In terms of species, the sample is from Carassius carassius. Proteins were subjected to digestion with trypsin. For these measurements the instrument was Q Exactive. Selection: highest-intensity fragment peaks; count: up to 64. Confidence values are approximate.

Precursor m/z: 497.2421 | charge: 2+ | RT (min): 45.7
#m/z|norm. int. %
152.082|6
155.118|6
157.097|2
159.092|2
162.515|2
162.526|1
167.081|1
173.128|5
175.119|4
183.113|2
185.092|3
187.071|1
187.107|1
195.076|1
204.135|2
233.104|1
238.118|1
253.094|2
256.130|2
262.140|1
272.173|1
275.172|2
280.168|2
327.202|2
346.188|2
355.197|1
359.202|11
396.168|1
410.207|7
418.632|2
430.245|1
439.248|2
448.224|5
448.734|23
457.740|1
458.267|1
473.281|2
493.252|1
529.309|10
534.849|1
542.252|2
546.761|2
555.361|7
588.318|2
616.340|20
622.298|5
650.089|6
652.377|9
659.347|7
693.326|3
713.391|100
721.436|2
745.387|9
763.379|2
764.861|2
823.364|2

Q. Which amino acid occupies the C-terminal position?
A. Arginine, i.e. R.

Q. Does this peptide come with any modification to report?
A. Yes. Mods: phosphorylation on S1.

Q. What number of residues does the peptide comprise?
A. Residues: 9.

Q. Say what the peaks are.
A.
y7	713.39
y6	616.34
y3	359.20
y5	529.31
y1	175.12
internal PS	185.09
a2	253.09
internal PS-CO	157.10
internal PSA	256.13
b3-H3PO4	280.17
b2-H3PO4	183.11
internal PSA-H2O	238.12
internal PS-H2O	167.08
y4	458.27
internal PSAV	355.20

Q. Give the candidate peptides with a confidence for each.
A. S[Phospho]IPSAVPSR
Estimated probability: 0.99

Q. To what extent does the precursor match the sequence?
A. Against the calculated m/z of 497.2419, the error is +0.4 ppm.

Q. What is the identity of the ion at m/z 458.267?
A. m/z 458.267 is identified as y4, representing the last 4 residues (VPSR), charge 1+.

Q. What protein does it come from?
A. Proline-rich transmembrane protein 3-like (LOC113107848, A0A6P6PYF3, Carassius auratus), residues 902 to 910; the same sequence is also encoded elsewhere (other genes: 1).